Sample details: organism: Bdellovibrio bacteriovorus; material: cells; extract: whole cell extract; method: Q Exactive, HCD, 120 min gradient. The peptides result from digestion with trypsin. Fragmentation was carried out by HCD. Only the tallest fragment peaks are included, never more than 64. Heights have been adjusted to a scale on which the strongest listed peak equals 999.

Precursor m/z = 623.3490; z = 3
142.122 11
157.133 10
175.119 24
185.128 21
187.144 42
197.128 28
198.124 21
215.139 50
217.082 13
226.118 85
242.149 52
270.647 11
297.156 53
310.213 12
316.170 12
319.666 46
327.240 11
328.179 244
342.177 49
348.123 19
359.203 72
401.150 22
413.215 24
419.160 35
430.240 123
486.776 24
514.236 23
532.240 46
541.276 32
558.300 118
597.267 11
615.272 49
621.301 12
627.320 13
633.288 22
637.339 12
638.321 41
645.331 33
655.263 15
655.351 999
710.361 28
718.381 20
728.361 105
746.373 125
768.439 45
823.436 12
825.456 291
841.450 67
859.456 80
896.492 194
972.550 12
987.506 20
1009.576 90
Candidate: LTLSEMAILAGLPQAPSR
Confidence in the match: near certain
Modified residues: none
Molecular formula: C82H142N22O25S
Monoisotopic mass: 1867.0237 Da
Bonds covered: 11 of 17
Source protein: Penicillin-binding protein 1A (B9G79_17495, A0A1Z3NCN7)
Protein's organism: Bdellovibrio bacteriovorus
Precursor neutral mass: 1867.025 Da
Stretches of unproven order: L1-T2, L3-A7, P16-S17
Peak assignments:
175.119	y1
359.203	y3
430.240	y4
558.300	y5
655.351	y6
328.179	y6^2
768.439	y7
825.456	y8
896.492	y9
1009.576	y10
215.139	b2
746.373	b7
859.456	b8
972.550	b9
342.177	y3-NH3
413.215	y4-NH3
541.276	y5-NH3
270.647	y5-H2O^2
637.339	y6-H2O
638.321	y6-NH3
319.666	y6-NH3^2
197.128	b2-H2O
310.213	b3-H2O
728.361	b7-H2O
841.450	b8-H2O
187.144	a2
718.381	a7
157.133	AI-CO internal
185.128	AI internal
198.124	PQ-CO internal
217.082	SE internal
226.118	PQ internal
242.149	LAG internal
297.156	PQA internal
316.170	MAI internal
348.123	SEM internal
419.160	SEMA internal